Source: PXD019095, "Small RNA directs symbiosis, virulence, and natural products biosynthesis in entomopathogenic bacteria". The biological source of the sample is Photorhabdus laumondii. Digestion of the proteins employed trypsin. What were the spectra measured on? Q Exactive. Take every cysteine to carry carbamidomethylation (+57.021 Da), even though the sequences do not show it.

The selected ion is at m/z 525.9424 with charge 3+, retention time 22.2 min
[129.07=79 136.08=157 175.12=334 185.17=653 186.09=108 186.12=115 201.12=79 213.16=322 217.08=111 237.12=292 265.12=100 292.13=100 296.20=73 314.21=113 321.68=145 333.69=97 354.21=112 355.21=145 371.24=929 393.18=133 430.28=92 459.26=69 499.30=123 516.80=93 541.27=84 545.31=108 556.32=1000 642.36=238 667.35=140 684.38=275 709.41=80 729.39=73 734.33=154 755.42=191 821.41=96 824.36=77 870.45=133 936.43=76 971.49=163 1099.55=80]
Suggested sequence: LVTYQTDAQGQPVR (0.99)
Modifications: none
Calculated monoisotopic mass: 1574.8053 Da
Intensity explained: 81%
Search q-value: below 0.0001
From protein: Succinate--CoA ligase [ADP-forming] subunit beta (sucC, Q7N6V5)
Species: Photorhabdus laumondii
Measured neutral mass: 1574.805 Da
Identified fragments: 175.12 y1; 371.24 y3; 186.12 y3^2+; 499.30 y4; 556.32 y5; 684.38 y6; 755.42 y7; 870.45 y8; 971.49 y9; 1099.55 y10; 213.16 b2; 314.21 b3; 821.41 b7; 354.21 y3-NH3; 667.35 y6-NH3; 541.27 y10-H2O^2+; 296.20 b3-H2O; 459.26 b4-H2O; 185.17 a2; 186.09 QG internal; 201.12 VT internal; 217.08 TD internal; 237.12 TY-CO internal; 265.12 TY internal; 292.13 YQ internal; 393.18 TYQ internal; 136.08 immonium Y
Apparently also in the isolation window: KGSASSTDLSPDAIAR (3+), giving 430.28 y4; 545.31 y5; 642.36 y6; 729.39 y7; 734.33 b8